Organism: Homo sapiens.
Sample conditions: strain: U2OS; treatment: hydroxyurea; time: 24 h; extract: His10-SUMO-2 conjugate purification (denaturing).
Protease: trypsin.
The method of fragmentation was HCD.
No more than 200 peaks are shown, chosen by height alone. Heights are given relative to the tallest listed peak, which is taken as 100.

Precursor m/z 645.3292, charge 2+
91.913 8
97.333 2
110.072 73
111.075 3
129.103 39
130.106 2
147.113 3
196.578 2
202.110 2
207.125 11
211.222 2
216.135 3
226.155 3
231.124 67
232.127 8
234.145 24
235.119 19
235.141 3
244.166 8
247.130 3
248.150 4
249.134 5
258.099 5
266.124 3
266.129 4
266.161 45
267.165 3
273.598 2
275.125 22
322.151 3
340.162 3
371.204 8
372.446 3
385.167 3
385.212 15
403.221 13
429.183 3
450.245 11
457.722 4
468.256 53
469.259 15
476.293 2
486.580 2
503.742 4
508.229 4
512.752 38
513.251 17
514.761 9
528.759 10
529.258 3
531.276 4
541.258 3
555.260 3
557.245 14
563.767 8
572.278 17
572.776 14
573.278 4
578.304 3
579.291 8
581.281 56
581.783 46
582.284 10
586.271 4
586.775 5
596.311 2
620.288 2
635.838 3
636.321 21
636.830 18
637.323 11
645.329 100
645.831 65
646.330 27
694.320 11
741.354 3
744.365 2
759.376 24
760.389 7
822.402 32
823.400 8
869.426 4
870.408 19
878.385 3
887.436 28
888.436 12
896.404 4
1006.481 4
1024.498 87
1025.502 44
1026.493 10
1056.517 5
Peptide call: KHHQYQPHSK
Estimated confidence: high
Modified residues: none | Elemental formula: C57H84N20O15 | Calculated mass: 1288.6425 Da | Explained intensity: 82% | Bond coverage: 9 of 9 | Source protein: E3 SUMO-protein ligase CBX4 (CBX4, O00257) | Order not shown by the fragments: none
Fragment annotation:
mz,ion
110.072,imm(H)
111.075,imm(H) isotope
129.103,y1-18
130.106,y1-18 isotope
147.113,y1
207.125,internal PH-28
216.135,y2-18
234.145,y2
235.119,internal PH
247.130,internal HH-28
248.150,b2-18
249.134,b2-17
266.124,internal HQ
266.161,b2
267.165,b2 isotope
275.125,internal HH
322.151,internal PHS
371.204,y3
385.212,b3-18
403.221,b3
450.245,y4-18
468.256,y4
469.259,y4 isotope
503.742,y8-18^2
512.752,y8^2
513.251,y8^2 isotope
528.759,b8^2
529.258,b8^2 isotope
531.276,b4
557.245,internal HQYQ
563.767,b9-17^2
572.278,b9^2
572.776,b9^2 isotope
573.278,b9^2 2nd isotope
578.304,y5-18
579.291,y5-17
581.281,y9^2
581.783,y9^2 isotope
582.284,y9^2 2nd isotope
596.311,y5
636.321,p-18^2
645.329,p^2
645.831,p^2 isotope
646.330,p^2 2nd isotope
759.376,y6
822.402,b6
823.400,b6 isotope
869.426,y7-18
870.408,y7-17
887.436,y7
888.436,y7 isotope
1006.481,y8-18
1024.498,y8
1025.502,y8 isotope
1056.517,b8